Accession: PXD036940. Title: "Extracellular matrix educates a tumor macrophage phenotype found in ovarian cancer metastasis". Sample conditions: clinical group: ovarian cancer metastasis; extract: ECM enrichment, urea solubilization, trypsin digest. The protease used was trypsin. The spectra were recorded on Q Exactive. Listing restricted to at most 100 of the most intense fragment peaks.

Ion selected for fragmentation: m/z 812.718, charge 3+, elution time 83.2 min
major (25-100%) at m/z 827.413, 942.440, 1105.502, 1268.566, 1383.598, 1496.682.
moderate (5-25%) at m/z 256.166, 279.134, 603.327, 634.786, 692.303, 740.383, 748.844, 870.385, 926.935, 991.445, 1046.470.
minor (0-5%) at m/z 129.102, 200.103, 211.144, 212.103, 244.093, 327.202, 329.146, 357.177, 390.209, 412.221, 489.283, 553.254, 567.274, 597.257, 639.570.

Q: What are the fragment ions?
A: {"390.21": "y3 +NTR", "489.28": "y4 +V", "603.33": "y5 +N", "740.38": "y6 +H", "827.41": "y7 +S", "942.44": "y8 +D", "1105.50": "y9 +Y", "553.25": "y9²⁺", "1268.57": "y10 +Y", "634.79": "y10²⁺", "1383.60": "y11 +D", "692.30": "y11²⁺", "1496.68": "y12 +L", "748.84": "y12²⁺", "870.39": "y14²⁺ +NE", "926.94": "y15²⁺ +L", "991.45": "y16²⁺ +E", "256.17": "b3 +AAI", "327.20": "b4 +A", "1046.47": "y17-H2O²⁺", "567.27": "b6-NH3", "200.10": "AQ internal", "244.09": "NE internal", "329.15": "AQE internal", "357.18": "ELN internal"}

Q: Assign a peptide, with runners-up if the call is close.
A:
  AAIAQELNELDYYDSHNVNTR (near certain)

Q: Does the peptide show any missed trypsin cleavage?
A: The peptide contains none.

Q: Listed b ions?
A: b3 and b4.